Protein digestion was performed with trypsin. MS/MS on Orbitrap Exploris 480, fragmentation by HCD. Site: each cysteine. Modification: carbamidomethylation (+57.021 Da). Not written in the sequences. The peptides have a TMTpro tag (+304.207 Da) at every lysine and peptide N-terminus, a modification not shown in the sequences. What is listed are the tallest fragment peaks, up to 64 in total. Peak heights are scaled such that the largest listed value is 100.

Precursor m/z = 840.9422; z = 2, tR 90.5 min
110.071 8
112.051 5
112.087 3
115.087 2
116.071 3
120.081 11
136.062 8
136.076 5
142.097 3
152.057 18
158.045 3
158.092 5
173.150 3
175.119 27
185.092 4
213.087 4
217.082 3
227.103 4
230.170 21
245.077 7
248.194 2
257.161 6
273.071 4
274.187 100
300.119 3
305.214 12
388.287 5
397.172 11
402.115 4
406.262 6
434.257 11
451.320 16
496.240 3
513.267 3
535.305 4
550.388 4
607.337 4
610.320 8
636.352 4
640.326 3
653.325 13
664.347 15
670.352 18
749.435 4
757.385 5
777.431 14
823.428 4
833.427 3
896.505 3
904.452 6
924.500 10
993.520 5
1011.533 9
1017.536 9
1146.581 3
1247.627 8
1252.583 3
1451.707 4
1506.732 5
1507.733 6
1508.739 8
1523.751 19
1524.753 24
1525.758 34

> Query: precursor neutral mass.
The expression (m/z − 1.00728) × 2 evaluates to 1679.870 Da.

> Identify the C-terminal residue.
Arginine (R)

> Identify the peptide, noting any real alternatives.
ETELFSPPSDVR
Estimated probability: 0.99

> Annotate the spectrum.
Imm-R-NH3 at 112.087; Imm-F at 120.081; y1-NH3 at 158.092; y1 at 175.119; int. SP at 185.092; y2-NH3 at 257.161; y2 at 274.187; int. PSD at 300.119; intact tag at 305.214; int. PPSD at 397.172; a1 at 406.262; b1 at 434.257; int. PPSDV at 496.240; b2 at 535.305; a3 at 636.352; y6-NH3 at 653.325; b3 at 664.347; y6 at 670.352; a4 at 749.435; y7 at 757.385; b4 at 777.431; a5 at 896.505; y8 at 904.452; b5 at 924.500; b6-H2O at 993.520; b6 at 1011.533; y9 at 1017.536; y10 at 1146.581; y11 at 1247.627

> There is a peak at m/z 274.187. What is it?
The ion y2 accounts for m/z 274.187: the last 2 residues (VR), charge 1+.

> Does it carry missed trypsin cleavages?
None present.

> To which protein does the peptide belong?
tRNA (guanine(37)-N(1))-methyltransferase (TRMT5, Q32P41), residues 69 to 80.